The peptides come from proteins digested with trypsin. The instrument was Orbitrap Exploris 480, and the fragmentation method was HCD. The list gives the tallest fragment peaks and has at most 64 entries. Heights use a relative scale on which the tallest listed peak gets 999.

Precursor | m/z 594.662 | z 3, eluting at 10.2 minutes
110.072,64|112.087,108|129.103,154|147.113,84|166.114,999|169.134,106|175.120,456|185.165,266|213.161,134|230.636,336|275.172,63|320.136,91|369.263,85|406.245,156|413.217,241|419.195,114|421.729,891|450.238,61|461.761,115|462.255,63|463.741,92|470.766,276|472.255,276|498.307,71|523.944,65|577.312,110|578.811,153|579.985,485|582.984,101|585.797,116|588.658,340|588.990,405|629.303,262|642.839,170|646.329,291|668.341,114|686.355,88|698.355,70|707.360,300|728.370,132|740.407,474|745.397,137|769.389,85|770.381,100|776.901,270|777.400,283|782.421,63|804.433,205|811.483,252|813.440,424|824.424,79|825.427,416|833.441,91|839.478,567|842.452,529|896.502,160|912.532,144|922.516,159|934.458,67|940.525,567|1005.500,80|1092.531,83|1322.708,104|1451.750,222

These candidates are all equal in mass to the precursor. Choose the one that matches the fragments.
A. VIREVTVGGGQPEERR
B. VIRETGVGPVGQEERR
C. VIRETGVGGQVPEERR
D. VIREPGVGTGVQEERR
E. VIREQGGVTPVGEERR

Best fit: E

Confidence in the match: 0.99
Fragment assignments: [(112.087, "imm(R-NH3)"), (166.114, "y2^2"), (175.120, "y1"), (185.165, "a2"), (213.161, "b2"), (230.636, "y3^2"), (369.263, "b3"), (413.217, "y7-NH3^2"), (421.729, "y7^2"), (461.761, "b9-H2O^2"), (462.255, "b9-NH3^2"), (463.741, "y8-NH3^2"), (470.766, "b9^2"), (472.255, "y8^2"), (498.307, "b4"), (523.944, "y14^3"), (578.811, "y11^2"), (588.658, "precursor-H2O^3"), (588.990, "precursor-NH3^3"), (629.303, "y5-NH3"), (642.839, "y12^2"), (646.329, "y5"), (668.341, "int(PVGEER)"), (698.355, "y13-H2O^2"), (707.360, "y13^2"), (728.370, "y6-NH3"), (740.407, "b7"), (745.397, "y6"), (776.901, "y14-NH3^2"), (777.400, "y14-NH3^2 iso1"), (804.433, "b15^2"), (811.483, "a8"), (825.427, "y7-NH3"), (833.441, "y15-NH3^2"), (839.478, "b8"), (842.452, "y7"), (912.532, "a9"), (922.516, "b9-H2O"), (940.525, "b9"), (1322.708, "b13"), (1451.750, "b14")]